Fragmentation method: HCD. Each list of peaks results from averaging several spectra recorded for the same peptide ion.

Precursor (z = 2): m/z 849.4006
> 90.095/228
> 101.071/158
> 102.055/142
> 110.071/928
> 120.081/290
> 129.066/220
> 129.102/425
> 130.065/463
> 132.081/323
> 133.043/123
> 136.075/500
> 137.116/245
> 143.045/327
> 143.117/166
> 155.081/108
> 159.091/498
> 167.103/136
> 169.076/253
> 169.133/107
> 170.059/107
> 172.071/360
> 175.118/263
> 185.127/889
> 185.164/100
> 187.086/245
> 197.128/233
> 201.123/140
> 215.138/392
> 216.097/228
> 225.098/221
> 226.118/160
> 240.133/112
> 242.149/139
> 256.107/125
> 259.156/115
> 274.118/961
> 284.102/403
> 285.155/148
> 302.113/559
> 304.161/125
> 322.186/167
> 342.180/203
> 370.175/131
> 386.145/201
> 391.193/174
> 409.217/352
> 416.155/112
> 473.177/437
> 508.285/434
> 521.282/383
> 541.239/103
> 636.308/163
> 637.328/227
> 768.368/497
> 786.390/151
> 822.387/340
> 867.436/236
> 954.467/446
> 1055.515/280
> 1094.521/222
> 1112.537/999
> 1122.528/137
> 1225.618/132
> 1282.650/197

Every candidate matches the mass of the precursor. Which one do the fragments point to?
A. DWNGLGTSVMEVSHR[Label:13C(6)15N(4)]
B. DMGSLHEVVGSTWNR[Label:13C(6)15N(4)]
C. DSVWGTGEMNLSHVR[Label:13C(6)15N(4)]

It's A: DWNGLGTSVMEVSHR[Label:13C(6)15N(4)].

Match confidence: confident, 99%
Marked peaks: 102.055 imm E | 110.071 imm H | 159.091 imm W | 172.071 int. NG | 185.127 y1 | 225.098 int. SH | 274.118 a2 | 284.102 b2-18 | 285.155 int. NGL | 302.113 b2 | 322.186 y2 | 342.180 int. NGLG | 409.217 y3 | 416.155 b3 | 473.177 b4 | 508.285 y4 | 637.328 y5 | 768.368 y6 | 867.436 y7 | 954.467 y8 | 1055.515 y9 | 1094.521 y10-18 | 1112.537 y10 | 1225.618 y11 | 1282.650 y12